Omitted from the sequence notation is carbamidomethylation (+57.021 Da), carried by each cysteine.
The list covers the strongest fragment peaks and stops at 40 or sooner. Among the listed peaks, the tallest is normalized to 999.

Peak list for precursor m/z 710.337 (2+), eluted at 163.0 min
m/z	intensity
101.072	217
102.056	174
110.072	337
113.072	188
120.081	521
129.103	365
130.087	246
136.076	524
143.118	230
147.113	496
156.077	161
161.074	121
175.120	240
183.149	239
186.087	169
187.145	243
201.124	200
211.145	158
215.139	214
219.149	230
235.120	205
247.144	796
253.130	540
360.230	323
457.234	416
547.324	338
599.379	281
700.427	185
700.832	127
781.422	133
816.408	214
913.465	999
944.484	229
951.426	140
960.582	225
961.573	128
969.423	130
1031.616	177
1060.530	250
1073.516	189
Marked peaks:
y1 +K: 147.113
y4 +PIW(kyn): 547.324
y6 +SF: 781.422
y7 +Y: 944.484
y8 +E: 1073.516
y1-H2O: 129.103
y1-NH3: 130.087
a2: 161.074
immonium E: 102.056
immonium F: 120.081
immonium Y: 136.076
Likeliest peptide: GMSAEYSFPIW(kyn)K (40%); alternatively something unlisted (60%)

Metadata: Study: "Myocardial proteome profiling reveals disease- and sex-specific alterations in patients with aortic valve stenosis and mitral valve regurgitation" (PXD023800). Sample source (organism): Homo sapiens. Sample details: run type: pooled QC; method: Q Exactive HF-X, label-free data-dependent acquisition, unfractionated. Digest: trypsin. Fragmentation | HCD.